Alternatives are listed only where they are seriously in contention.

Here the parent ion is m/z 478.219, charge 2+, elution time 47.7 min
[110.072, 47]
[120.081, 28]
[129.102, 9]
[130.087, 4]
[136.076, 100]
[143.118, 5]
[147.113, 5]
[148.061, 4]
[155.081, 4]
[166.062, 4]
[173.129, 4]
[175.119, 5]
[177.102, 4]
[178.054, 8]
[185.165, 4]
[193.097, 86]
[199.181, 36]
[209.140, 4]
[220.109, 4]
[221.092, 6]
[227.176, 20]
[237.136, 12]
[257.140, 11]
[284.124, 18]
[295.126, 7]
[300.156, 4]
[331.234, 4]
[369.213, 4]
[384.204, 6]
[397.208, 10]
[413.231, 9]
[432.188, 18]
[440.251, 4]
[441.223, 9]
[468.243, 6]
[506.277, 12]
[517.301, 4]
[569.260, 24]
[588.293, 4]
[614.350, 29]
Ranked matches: unidentified

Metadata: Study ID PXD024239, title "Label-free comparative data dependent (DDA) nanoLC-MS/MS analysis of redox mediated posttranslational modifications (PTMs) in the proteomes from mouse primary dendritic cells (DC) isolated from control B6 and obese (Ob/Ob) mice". Organism of origin: Mus musculus. Enzymatic digestion was performed using trypsin. Note that the instrument was Q Exactive HF.